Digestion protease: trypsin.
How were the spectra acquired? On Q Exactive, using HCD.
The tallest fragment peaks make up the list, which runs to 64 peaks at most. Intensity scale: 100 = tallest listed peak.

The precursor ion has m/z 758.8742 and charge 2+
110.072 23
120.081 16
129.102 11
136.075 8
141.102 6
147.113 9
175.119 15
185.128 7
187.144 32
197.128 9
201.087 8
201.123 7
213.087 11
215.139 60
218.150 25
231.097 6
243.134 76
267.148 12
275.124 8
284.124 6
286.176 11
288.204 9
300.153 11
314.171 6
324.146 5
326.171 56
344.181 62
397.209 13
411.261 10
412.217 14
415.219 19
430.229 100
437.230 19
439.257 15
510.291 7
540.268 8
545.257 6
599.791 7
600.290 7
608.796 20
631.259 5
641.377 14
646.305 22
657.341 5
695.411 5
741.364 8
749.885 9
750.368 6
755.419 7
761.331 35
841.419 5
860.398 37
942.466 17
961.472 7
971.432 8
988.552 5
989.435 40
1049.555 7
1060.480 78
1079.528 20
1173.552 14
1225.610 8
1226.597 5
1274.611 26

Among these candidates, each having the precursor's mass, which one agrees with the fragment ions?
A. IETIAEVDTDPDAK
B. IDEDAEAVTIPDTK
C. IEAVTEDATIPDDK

Selected: A, IETIAEVDTDPDAK.

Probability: 99%
Interpreted peaks: 129.102: y1-H2O | 147.113: y1 | 185.128: IA internal | 201.087: AE internal | 201.123: y2-NH3 | 213.087: DP internal | 215.139: a2 | 218.150: y2 | 231.097: ET internal | 243.134: b2 | 284.124: PDA internal | 286.176: TIA internal | 300.153: AEV internal | 314.171: IAE internal | 326.171: b3-H2O | 344.181: b3 | 412.217: y4-H2O | 415.219: ETIA internal | 430.229: y4 | 439.257: b4-H2O | 510.291: b5-H2O | 545.257: y5 | 646.305: y6 | 657.341: b6 | 761.331: y7 | 860.398: y8 | 971.432: y9-H2O | 989.435: y9 | 1060.480: y10 | 1274.611: y12